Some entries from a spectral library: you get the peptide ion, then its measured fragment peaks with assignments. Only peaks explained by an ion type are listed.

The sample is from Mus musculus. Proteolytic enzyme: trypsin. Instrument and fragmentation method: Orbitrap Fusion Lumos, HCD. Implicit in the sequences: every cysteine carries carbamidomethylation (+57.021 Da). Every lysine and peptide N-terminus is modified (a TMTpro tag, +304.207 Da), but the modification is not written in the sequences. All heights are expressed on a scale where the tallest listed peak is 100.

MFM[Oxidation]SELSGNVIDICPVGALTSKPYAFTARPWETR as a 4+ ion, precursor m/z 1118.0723
175.1191 / 8 y1; 217.0821 / 5 int(SE); 259.1043 / 10 int(SGN); 271.1404 / 6 int(GNV); 276.1670 / 27 y2;
305.2155 / 7 tag ion; 328.1866 / 6 int(VID); 357.1594 / 5 int(CPV); 358.1732 / 7 int(SGNV); 408.2613 / 5 a1;
436.2548 / 21 b1; 555.3300 / 7 a2; 583.3235 / 23 b2; 666.3638 / 7 b3-CH4SO; 688.3429 / 14 y5;
730.3601 / 29 b3; 747.8802 / 6 y12++; 817.3915 / 11 b4; 851.4723 / 12 y20+++; 882.4360 / 19 b5-CH4SO;
904.8149 / 9 y21+++; 946.4347 / 50 b5; 995.5199 / 13 b6-CH4SO; 1007.5447 / 6 y14++; 1058.0719 / 8 y15++;
1059.5194 / 32 b6; 1082.5541 / 5 b7-CH4SO; 1114.6093 / 7 y16++; 1146.5481 / 12 b7; 1150.1216 / 6 y17++;
1170.1290 / 8 y18-NH3++; 1178.6427 / 29 y18++; 1228.1768 / 7 y19++; 1253.6174 / 9 b9-CH4SO; 1268.1866 / 17 y20-NH3++;
1276.7023 / 100 y20++; 1317.6149 / 13 b9; 1348.2087 / 6 y21-NH3++; 1356.7172 / 32 y21++; 1413.2584 / 23 y22++;
1470.7731 / 25 y23++; 1527.3259 / 10 y24++
How sure: 0.90

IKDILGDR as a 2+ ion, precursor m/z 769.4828
158.0925 / 4 y1-NH3; 175.1191 / 59 y1; 305.2151 / 14 tag ion; 330.1413 / 3 y3-NH3; 347.1673 / 7 y3;
390.3044 / 4 a1; 418.2989 / 13 b1; 460.2520 / 10 y4; 539.8607 / 7 b4++; 573.3364 / 100 y5;
596.4038 / 7 b5++; 671.3369 / 4 y6-NH3; 682.4274 / 14 b7++; 688.3646 / 8 y6; 760.4788 / 14 precursor-H2O++;
760.9701 / 30 precursor-NH3++; 850.6035 / 5 b2; 965.6287 / 45 b3; 1078.7115 / 4 b4; 1120.6667 / 11 y7;
1363.8412 / 30 b7
How sure: 0.99

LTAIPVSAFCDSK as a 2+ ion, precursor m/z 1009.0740
120.0806 / 6 F immonium; 284.1602 / 5 int(PVS); 305.2142 / 20 tag ion; 390.3050 / 22 a1; 418.2992 / 49 b1;
451.3215 / 18 y1; 519.3467 / 46 b2; 538.3527 / 35 y2; 562.3875 / 15 a3; 572.3732 / 16 b3-H2O;
590.3841 / 100 b3; 653.3797 / 9 y3; 675.4744 / 14 a4; 703.4682 / 59 b4; 813.4126 / 9 y4;
899.5880 / 5 b6; 960.4767 / 8 y5; 1118.5464 / 13 y7; 1314.6656 / 27 y9
How sure: 0.99